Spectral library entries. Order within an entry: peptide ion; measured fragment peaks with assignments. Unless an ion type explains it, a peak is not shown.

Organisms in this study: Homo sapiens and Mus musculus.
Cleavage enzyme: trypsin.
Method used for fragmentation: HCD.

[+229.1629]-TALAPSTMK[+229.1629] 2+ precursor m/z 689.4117
230.170,999 whole tag; 792.447,863 y(5); 515.338,719 b(3); 402.254,615 b(2); 586.376,580 b(4); 376.275,378 y(1); 863.484,318 y(6); 331.217,288 b(1); 487.343,189 a(3); 303.222,149 a(1);
507.316,132 y(2); 608.364,132 y(3); 976.565,111 y(7); 374.259,110 a(2); 695.397,80 y(4); 1047.599,72 y(8); 558.380,69 a(4); 774.435,51 y(5)-H2O; 384.244,46 b(2)-H2O; 770.453,45 b(6);
1002.552,43 b(8); 268.130,42 internal PST-H2O; 871.499,34 b(7); 286.138,28 internal PST
Certainty: near certain

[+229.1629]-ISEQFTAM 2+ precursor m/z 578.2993
687.386,999 b(4); 559.329,567 b(3); 120.081,447 imm. F; 150.058,358 y(1); 834.453,282 b(5); 221.095,213 y(2); 231.113,174 internal FT-H2O; 343.254,171 b(1); 430.287,160 b(2); 917.490,160 b(6)-H2O;
659.393,141 a(4); 806.459,125 a(5); 173.092,119 internal TA; 935.500,109 b(6); 145.097,80 internal TA-CO; 230.170,71 whole tag; 531.334,67 a(3); 669.375,64 b(4)-H2O; 315.260,61 a(1); 907.506,52 a(6);
541.316,48 b(3)-H2O; 249.123,44 internal FT; 412.276,31 b(2)-H2O; 221.128,31 internal FT-CO; 1006.537,28 b(7); 670.364,22 b(4)-NH3; 988.524,18 b(7)-H2O
Certainty: near certain